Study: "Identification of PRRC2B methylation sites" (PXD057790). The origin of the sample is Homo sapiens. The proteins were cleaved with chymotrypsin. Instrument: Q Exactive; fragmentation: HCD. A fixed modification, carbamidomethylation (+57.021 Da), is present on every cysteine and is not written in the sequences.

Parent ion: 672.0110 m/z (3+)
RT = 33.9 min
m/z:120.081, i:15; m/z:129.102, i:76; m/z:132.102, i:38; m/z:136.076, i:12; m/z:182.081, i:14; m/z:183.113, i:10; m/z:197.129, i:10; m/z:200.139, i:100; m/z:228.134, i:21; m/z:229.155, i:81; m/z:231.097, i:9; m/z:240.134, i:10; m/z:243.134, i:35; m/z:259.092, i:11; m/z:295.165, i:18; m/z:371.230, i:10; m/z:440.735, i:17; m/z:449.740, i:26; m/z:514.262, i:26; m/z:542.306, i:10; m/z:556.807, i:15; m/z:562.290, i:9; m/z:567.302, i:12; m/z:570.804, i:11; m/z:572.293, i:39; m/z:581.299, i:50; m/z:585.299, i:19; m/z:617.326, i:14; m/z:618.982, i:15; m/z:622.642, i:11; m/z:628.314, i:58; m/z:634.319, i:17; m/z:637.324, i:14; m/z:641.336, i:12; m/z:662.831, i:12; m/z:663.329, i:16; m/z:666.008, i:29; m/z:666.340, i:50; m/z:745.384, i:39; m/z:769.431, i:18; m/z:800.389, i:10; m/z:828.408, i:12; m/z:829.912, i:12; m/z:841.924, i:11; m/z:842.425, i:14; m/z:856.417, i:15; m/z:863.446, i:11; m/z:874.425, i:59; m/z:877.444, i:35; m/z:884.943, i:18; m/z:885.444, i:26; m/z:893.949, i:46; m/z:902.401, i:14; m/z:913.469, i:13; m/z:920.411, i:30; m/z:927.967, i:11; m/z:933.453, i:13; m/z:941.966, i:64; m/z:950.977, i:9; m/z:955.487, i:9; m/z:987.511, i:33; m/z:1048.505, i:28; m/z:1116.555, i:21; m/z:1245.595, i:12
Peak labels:
a(2)	200.139
b(15)++	941.966
y(7)	874.425
parent-NH3+++	666.340
y(14)++	893.949
y(6)	745.384
y(1)	132.102
y(2)-H2O	243.134
b(14)++	877.444
y(8)	987.511
parent-H2O+++	666.008
y(14)-NH3++	885.444
b(8)++	514.262
b(7)++	449.740
b(2)	228.134
y(9)	1116.555
y(14)-H2O++	884.943
b(6)	769.431
b(7)-H2O++	440.735
y(7)-H2O	856.417
y(5)	617.326
b(13)++ M+1	842.425
b(15)-NH3++	933.453
y(10)	1245.595
b(5)	641.336
y(13)++	829.912
int(EE)	259.092
b(13)++	841.924
b(9)++	570.804
int(QREK)	542.306
b(9)-NH3++	562.290
int(EE-CO)	231.097
Match: NIQREKEELEQREAEL, 0.99
PTMs: none; Elemental formula: C83H140N26O32; Precursor error: -0.8 ppm; Intensity explained: 56%; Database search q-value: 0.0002; Species: Homo sapiens; Observed mass: 2013.011 Da